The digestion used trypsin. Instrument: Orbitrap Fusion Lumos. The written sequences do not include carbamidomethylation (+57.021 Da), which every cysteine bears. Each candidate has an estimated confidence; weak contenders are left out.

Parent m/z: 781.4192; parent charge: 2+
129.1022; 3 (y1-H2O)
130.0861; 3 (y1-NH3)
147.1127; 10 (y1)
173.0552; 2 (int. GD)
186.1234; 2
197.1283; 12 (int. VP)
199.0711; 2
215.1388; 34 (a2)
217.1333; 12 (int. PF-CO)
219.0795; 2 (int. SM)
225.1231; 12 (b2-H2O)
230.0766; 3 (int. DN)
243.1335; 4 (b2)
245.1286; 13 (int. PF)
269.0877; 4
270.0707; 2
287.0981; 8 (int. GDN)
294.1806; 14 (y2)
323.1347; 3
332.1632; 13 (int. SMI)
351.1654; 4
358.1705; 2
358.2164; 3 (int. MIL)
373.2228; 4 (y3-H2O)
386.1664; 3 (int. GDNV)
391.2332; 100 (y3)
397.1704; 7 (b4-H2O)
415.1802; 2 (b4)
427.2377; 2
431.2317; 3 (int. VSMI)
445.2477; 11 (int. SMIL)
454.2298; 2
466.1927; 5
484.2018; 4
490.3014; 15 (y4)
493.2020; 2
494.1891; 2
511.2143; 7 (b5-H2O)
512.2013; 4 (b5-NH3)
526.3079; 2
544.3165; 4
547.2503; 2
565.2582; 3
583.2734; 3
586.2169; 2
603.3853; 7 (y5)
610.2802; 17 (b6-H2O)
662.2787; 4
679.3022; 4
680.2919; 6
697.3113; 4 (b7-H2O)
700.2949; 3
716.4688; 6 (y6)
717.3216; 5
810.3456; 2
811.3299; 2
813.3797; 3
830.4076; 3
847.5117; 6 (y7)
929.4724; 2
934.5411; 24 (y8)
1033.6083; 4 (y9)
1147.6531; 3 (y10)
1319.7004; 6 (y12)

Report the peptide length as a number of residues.
14 amino acid residues.

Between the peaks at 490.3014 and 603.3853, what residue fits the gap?
The gap is 113.0839, which matches leucine or isoleucine (L/I), residue mass 113.0841.

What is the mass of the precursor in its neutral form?
Using (m/z − 1.00728) × 2, the mass is 1560.824 Da.

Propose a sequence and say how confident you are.
ELGDNVSMILVPFK (99%)